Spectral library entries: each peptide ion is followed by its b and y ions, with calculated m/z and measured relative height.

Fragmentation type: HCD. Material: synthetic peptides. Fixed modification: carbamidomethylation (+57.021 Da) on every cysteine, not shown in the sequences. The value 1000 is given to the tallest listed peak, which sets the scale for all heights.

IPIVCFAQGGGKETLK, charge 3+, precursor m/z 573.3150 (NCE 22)
mass=147.113 rel=57 id=y1
mass=211.144 rel=232 id=b2
mass=324.228 rel=73 id=b3
mass=395.227 rel=59 id=y8(2+)
mass=423.297 rel=59 id=b4
mass=459.256 rel=18 id=y9(2+)
mass=494.775 rel=22 id=y10(2+)
mass=568.309 rel=122 id=y11(2+)
mass=583.327 rel=24 id=b5
mass=648.324 rel=378 id=y12(2+)
mass=697.858 rel=601 id=y13(2+)
mass=729.874 rel=22 id=b14(2+)
mass=730.396 rel=97 id=b6
mass=732.425 rel=18 id=y7
mass=754.401 rel=873 id=y14(2+)
mass=786.416 rel=52 id=b15(2+)
mass=789.446 rel=167 id=y8
mass=801.433 rel=93 id=b7
mass=802.927 rel=1000 id=y15(2+)
mass=917.505 rel=47 id=y9
mass=929.491 rel=19 id=b8

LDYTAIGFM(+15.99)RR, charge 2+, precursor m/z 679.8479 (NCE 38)
mass=175.119 rel=1000 id=y1
mass=229.118 rel=599 id=b2
mass=331.220 rel=129 id=y2
mass=392.182 rel=206 id=b3
mass=398.218 rel=41 id=y6(2+)
mass=433.737 rel=44 id=y7(2+)
mass=478.255 rel=13 id=y3
mass=484.261 rel=39 id=y8(2+)
mass=493.229 rel=165 id=b4
mass=564.266 rel=192 id=b5
mass=565.792 rel=380 id=y9(2+)
mass=623.306 rel=44 id=y10(2+)
mass=625.324 rel=23 id=y4
mass=677.350 rel=28 id=b6
mass=682.345 rel=60 id=y5
mass=734.372 rel=17 id=b7
mass=795.429 rel=28 id=y6
mass=866.466 rel=41 id=y7
mass=967.514 rel=20 id=y8

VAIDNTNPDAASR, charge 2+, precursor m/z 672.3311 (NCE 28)
mass=171.113 rel=352 id=b2
mass=175.119 rel=32 id=y1
mass=262.151 rel=91 id=y2
mass=284.197 rel=108 id=b3
mass=308.656 rel=11 id=y6(2+)
mass=333.188 rel=95 id=y3
mass=399.224 rel=106 id=b4
mass=404.225 rel=129 id=y4
mass=416.201 rel=8 id=y8(2+)
mass=473.223 rel=24 id=y9(2+)
mass=513.267 rel=49 id=b5
mass=519.252 rel=41 id=y5
mass=530.736 rel=17 id=y10(2+)
mass=587.278 rel=201 id=y11(2+)
mass=616.305 rel=1000 id=y6
mass=622.797 rel=59 id=y12(2+)
mass=728.357 rel=62 id=b7
mass=730.348 rel=441 id=y7
mass=831.396 rel=283 id=y8
mass=940.437 rel=8 id=b9
mass=945.438 rel=291 id=y9
mass=1011.474 rel=8 id=b10
mass=1060.465 rel=651 id=y10
mass=1082.511 rel=8 id=b11
mass=1173.549 rel=172 id=y11
mass=1244.587 rel=35 id=y12

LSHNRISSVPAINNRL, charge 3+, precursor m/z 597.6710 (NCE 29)
mass=132.102 rel=239 id=y1
mass=201.123 rel=119 id=b2
mass=304.667 rel=48 id=b5(2+)
mass=399.235 rel=930 id=y7(2+)
mass=404.725 rel=82 id=b7(2+)
mass=448.241 rel=382 id=b8(2+)
mass=497.775 rel=201 id=b9(2+)
mass=516.289 rel=206 id=y4
mass=629.373 rel=248 id=y5
mass=700.410 rel=288 id=y6
mass=727.415 rel=113 id=y13(2+)
mass=795.945 rel=97 id=y14(2+)
mass=797.463 rel=1000 id=y7
mass=839.461 rel=129 id=y15(2+)
mass=895.474 rel=139 id=b8
mass=994.543 rel=395 id=b9